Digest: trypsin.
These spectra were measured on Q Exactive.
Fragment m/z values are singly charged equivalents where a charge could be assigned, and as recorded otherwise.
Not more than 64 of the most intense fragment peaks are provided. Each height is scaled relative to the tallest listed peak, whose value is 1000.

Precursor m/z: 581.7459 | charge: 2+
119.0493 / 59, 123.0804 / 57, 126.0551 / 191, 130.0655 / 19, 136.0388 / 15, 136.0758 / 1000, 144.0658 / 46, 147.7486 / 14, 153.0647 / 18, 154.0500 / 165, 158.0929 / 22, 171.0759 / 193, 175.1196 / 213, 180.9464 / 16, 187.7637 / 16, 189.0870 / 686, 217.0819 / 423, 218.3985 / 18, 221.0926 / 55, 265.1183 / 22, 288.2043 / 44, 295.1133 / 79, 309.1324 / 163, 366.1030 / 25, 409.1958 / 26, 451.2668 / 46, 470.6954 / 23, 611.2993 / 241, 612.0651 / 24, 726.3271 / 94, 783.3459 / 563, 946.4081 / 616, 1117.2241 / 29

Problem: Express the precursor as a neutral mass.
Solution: A neutral mass of 1161.477 Da follows from (m/z − 1.00728) × 2.

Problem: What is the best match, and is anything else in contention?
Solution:
* SEYGDC[+57.0215]YIR - high

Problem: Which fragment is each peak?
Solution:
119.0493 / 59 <unknown>, 123.0804 / 57 <unknown>, 126.0551 / 191 <unknown>, 130.0655 / 19 <unknown>, 136.0388 / 15 <unknown>, 136.0758 / 1000 <immonium Y>, 144.0658 / 46 <unknown>, 147.7486 / 14 <unknown>, 153.0647 / 18 <unknown>, 154.0500 / 165 <unknown>, 158.0929 / 22 <y1-NH3>, 171.0759 / 193 <unknown>, 175.1196 / 213 <y1>, 180.9464 / 16 <unknown>, 187.7637 / 16 <unknown>, 189.0870 / 686 <a2>, 217.0819 / 423 <b2>, 218.3985 / 18 <unknown>, 221.0926 / 55 <internal-YG>, 265.1183 / 22 <unknown>, 288.2043 / 44 <y2>, 295.1133 / 79 <unknown>, 309.1324 / 163 <unknown>, 366.1030 / 25 <unknown>, 409.1958 / 26 <unknown>, 451.2668 / 46 <y3>, 470.6954 / 23 <unknown>, 611.2993 / 241 <y4>, 612.0651 / 24 <unknown>, 726.3271 / 94 <y5>, 783.3459 / 563 <y6>, 946.4081 / 616 <y7>, 1117.2241 / 29 <unknown>

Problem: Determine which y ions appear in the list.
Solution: y1, y2, y3, y4, y5, y6 and y7.